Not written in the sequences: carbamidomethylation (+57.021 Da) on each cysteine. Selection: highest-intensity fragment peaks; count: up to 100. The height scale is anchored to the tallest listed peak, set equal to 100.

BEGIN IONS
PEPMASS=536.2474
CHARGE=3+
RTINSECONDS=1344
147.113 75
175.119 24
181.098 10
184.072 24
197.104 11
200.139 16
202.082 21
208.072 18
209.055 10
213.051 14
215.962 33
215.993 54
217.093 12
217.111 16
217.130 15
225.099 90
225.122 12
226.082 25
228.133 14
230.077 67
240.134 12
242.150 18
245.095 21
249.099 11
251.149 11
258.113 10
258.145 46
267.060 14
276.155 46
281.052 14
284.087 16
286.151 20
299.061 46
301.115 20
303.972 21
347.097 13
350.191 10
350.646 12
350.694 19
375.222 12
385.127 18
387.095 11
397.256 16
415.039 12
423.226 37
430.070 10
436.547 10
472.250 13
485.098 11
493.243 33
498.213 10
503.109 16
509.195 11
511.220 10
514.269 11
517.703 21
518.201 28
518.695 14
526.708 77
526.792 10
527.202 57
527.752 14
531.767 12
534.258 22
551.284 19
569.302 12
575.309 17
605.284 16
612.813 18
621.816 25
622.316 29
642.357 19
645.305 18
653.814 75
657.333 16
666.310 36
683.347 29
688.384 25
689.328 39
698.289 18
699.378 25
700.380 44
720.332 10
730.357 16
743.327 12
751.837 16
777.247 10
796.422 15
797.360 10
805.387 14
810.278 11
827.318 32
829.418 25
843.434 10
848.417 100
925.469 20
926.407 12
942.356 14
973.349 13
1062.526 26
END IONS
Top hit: NDAPM(ox)HEINGDHLK, very strong
PTMs: oxidation on M5
Calculated monoisotopic mass: 1605.7206 Da
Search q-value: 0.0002
Protein match: Glypican 4 (GPC4, F1MCX1)
Order not shown by the fragments: N1-D2, G10-D11, H12-L13
Peaks accounted for: 147.113 = y1 +K, 397.256 = y3 +HL, 569.302 = y5 +GD, 683.347 = y6 +N, 796.422 = y7 +I, 925.469 = y8 +E, 1062.526 = y9 +H, 531.767 = y9++, 605.284 = y10++ +M(ox), 653.814 = y11++ +P, 689.328 = y12++ +A, 230.077 = b2 +ND, 301.115 = b3 +A, 551.284 = y5-H2O, 276.155 = y5-H2O++, 666.310 = y6-NH3, 621.816 = y11-CH4SO++, 645.305 = y11-NH3++, 657.333 = y12-CH4SO++, 213.051 = b2-NH3, 284.087 = b3-NH3, 202.082 = a2, 622.316 = y11-CH4SO++ 13C
Apparently also in the isolation window: SHCIAEVEK, charge 2, m/z 536.76; its peaks: 225.099 = b2, 375.222 = y3, 385.127 = b3, 498.213 = b4, 688.384 = y6, 698.289 = b6, 797.360 = b7, 848.417 = y7

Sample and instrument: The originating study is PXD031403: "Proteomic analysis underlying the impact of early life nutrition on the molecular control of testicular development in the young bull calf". Sampled organism(s): Bos taurus. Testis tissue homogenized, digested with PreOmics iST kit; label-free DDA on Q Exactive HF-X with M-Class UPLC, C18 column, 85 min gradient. The sample: material: testes parenchyma. Digested with trypsin. These are HCD spectra.